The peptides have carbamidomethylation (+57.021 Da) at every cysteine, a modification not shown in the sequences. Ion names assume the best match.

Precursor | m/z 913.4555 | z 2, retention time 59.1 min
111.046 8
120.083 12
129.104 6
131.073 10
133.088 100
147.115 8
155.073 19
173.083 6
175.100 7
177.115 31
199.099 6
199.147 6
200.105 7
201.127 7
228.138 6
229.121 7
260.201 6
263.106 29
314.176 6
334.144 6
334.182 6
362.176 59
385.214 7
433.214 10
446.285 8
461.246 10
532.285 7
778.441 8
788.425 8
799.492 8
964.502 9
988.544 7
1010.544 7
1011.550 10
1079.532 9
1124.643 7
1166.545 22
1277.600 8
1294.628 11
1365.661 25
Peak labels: b(3) = 362.176 | b(2) = 263.106 | y(12) = 1365.661 | immonium F = 120.083 | y(11) = 1294.628 | b(4) = 461.246 | y(9) = 1079.532 | y(8) = 964.502 | y(1) = 147.115 | y(11)-17 = 1277.600 | y(3) = 446.285 | y(6) = 778.441 | int(DVVA) = 385.214 | b(5) = 532.285 | int(AQ) = 200.105 | int(DVV) = 314.176 | y(1)-18 = 129.104 | a(3) = 334.182 | y(2) = 260.201 | int(ADF) = 334.144 | int(VV) = 199.147
Proposed peptide: FDVVAQSDADFNAWIK (0.99)
Formula: C84H120N20O26
Calculated mass: 1824.8683 Da
Error: +15.4 ppm
Explained intensity: 47%
Cleavages seen: 10 of 15
From protein: Quinol oxidase subunit 2 (qoxA, A0A1D2L6J8)
Position in protein: 219-234
Measured neutral mass: 1824.896 Da
Residues the ladder does not order: F1-D2, Q6-S7, A9-D10, F11-A13

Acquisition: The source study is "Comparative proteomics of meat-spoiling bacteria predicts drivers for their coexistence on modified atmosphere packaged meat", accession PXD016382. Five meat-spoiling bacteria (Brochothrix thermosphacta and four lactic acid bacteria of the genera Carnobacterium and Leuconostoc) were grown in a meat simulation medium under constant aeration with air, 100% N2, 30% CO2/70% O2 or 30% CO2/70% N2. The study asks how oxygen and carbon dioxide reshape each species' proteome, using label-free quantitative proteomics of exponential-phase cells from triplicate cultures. The sample: material: bacterial cells; medium: meat simulation medium; time: exponential growth phase. Proteins were digested with trypsin. Which instrument and fragmentation? Q Exactive HF-X and HCD.